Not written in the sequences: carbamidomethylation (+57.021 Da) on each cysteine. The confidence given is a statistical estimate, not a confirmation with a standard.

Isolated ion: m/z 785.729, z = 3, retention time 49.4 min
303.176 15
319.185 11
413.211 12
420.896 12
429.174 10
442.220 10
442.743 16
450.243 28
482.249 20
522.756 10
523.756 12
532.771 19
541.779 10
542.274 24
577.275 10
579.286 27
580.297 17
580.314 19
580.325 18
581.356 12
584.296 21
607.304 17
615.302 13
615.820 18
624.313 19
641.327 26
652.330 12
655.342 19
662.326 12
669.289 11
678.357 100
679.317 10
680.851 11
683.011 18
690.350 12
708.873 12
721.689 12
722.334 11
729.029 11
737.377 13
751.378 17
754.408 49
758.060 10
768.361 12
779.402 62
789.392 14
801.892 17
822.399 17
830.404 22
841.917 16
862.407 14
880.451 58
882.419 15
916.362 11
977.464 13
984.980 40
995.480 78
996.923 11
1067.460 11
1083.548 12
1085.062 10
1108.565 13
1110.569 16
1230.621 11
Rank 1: ILDNQAVGTSTFLDTTVEFQR
How sure: 0.99
Elemental formula: C103H163N27O36
Intensity explained: 43%
Cleavages seen: 11 of 20
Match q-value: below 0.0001
Neutral mass: 2354.165 Da
Residues the ladder does not order: I1-Q5, G8-F12, Q20-R21
Peak identities: y2 303.176; int(NQAV) 413.211; int(DNQA) 429.174; y3 450.243; y4 579.286; b5 584.296; b6 655.342; y5 678.357; b7-NH3 737.377; b7 754.408; y6 779.402; y15-H2O++ 841.917; y7 880.451; y8-H2O 977.464; y8 995.480; y9 1108.565

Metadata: Sampled organism(s): Flavobacterium sp. F52. Recorded for this sample: strain: DSM2064 (UW101); material: whole cells; medium: minimal A medium with xyloglucan. Digestion enzyme: trypsin. Instrument = Orbitrap Fusion.